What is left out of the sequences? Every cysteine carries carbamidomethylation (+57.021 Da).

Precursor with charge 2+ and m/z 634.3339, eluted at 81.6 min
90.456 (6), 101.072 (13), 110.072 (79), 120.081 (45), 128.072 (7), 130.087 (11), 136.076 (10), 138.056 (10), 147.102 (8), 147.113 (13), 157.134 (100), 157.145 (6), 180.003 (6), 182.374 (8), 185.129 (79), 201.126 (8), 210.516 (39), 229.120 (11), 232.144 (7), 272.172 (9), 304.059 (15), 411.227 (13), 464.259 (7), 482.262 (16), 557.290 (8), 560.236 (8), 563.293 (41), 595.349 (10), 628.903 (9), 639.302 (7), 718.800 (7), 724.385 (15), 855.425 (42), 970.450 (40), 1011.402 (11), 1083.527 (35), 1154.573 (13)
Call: LALDMEIATYK
Match probability: 99%
Close rivals: none
Modifications: none | Chemical formula: C57H94N12O18S | Precursor mass error: +0.2 ppm | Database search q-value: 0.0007 | Protein match: Keratin, type II cytoskeletal 1 (Krt1, P04104) | Protein's organism: Mus musculus | Residues whose order the peaks leave open: T9-Y10
Labelled peaks:
157.134 → a2+
185.129 → b2+
855.425 → y7+
970.450 → y8+
1083.527 → y9+
482.262 → y4+
724.385 → y6+
147.113 → y1+
1154.573 → y10+
411.227 → y3+
130.087 → y1-NH3+
229.120 → int(LD)
136.076 → immonium Y
595.349 → y5+
464.259 → y4-H2O+

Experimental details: Species sampled: Mus musculus. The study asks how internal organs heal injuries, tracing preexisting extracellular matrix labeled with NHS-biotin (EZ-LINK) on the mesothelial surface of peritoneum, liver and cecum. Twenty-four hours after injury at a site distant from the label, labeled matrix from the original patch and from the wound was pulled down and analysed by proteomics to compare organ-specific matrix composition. NHS-EZ-LINK biotin-labeled matrix pulled down with streptavidin; FASP digestion with Lys-C and trypsin; nano-LC C18 (HSS T3, 105 min gradient) on Q Exactive HF, data-dependent top 10, label-free quantification. Conditions of this sample: strain: C57BL/6J; genotype: wild type; material: peritoneum; site: original labeled patch; treatment: surface matrix labeling with NHS-biotin and distant injury; time: 24 hours post injury; extract: streptavidin pulldown of biotin-labeled matrix. The digestion used trypsin. Instrument and fragmentation method: Q Exactive HF, HCD.